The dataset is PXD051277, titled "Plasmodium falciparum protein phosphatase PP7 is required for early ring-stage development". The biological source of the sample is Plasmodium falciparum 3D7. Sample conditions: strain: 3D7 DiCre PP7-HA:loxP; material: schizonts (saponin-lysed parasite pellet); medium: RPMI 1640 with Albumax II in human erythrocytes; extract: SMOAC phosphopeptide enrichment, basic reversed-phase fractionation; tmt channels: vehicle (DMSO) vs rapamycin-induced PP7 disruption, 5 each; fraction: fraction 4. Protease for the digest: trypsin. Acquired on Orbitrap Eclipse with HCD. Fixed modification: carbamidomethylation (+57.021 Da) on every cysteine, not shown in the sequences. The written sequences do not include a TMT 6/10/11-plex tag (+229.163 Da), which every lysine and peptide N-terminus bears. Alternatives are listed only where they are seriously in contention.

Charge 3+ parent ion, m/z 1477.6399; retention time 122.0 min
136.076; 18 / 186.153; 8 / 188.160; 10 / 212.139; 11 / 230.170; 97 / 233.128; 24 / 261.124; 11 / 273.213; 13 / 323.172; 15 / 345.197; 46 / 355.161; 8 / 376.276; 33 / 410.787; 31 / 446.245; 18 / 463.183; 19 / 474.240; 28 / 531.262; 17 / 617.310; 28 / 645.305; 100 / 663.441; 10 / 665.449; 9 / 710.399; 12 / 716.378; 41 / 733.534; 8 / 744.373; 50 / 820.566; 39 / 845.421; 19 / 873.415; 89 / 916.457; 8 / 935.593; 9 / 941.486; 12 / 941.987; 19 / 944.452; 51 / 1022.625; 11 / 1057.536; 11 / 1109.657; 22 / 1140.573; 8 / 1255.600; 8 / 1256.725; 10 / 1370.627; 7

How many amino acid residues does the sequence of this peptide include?
The peptide has 33 residues.

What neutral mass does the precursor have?
4429.898 Da, where the mass equals 3 times (m/z − 1.00728).

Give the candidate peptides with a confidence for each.
1) DEGNVEALT[+79.9663]DDGEEGS[+79.9663]INEADPYSDYFSSDSKK [0.90]

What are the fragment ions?
Y immonium at 136.076; intact tag at 230.170; int(PY-CO) at 233.128; int(PY) at 261.124; b1 at 345.197; y1 at 376.276; y3++ at 410.787; a2 at 446.245; int(DPYS) at 463.183; b2 at 474.240; b3 at 531.262; a4 at 617.310; b4 at 645.305; y8++ at 710.399; a5 at 716.378; y2 at 733.534; b5 at 744.373; y3 at 820.566; a6 at 845.421; b6 at 873.415; a7 at 916.457; y4 at 935.593; y12++ at 941.486; y12++ iso1 at 941.987; b7 at 944.452; y5 at 1022.625; b8 at 1057.536; y6 at 1109.657; b9-H3PO4 at 1140.573; b10-H3PO4 at 1255.600; y7 at 1256.725; b11-H3PO4 at 1370.627